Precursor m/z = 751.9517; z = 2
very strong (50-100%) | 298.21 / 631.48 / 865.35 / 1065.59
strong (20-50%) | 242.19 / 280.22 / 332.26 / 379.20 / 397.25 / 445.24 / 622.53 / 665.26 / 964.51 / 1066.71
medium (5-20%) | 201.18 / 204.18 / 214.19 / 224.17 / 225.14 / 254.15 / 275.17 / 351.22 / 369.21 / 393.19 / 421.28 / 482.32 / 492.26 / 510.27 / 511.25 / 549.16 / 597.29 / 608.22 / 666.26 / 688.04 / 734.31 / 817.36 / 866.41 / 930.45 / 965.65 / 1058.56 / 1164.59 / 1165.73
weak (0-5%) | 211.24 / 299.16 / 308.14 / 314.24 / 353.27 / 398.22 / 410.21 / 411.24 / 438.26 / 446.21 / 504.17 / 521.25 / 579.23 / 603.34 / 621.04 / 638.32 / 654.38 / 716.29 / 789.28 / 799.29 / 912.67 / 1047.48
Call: KIPVTVLSGYLGAGK (high, 99%)
Modifications: none
Molecular formula: C70H119N17O19
Calculated mass: 1501.8868 Da
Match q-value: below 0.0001
Annotation: 1065.59 y(11) | 631.48 y(13)^2 | 865.35 y(9) | 332.26 y(4) | 665.26 y(7) | 964.51 y(10) | 1066.71 y(11) iso1 | 242.19 b(2) | 445.24 y(5) | 622.53 y(13)-H2O^2 | 866.41 y(9) iso1 | 204.18 y(2) | 1164.59 y(12) | 275.17 y(3) | 608.22 y(6) | 224.17 b(2)-H2O | 965.65 y(10) iso1 | 1165.73 y(12) iso1 | 688.04 y(14)^2 | 214.19 a(2) | 1058.56 b(10) | 666.26 y(7) iso1 | 421.28 b(4)-NH3 | 734.31 y(8)-H2O | 1047.48 y(11)-H2O | 521.25 b(5)-H2O | 410.21 a(4) | 438.26 b(4) | 446.21 y(5) iso1 | 638.32 b(6) | 314.24 y(4)-H2O

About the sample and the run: Sampled organism(s): Bacillus subtilis subsp. subtilis NCIB 3610 = ATCC 6051 = DSM 10. Experimental condition: strain: NCIB 3610; material: pellicle biofilm cells; time: 28 h. Enzymatic digestion was performed using trypsin. Which fragmentation method? HCD. Fragment m/z values are accurate only to about 0.5.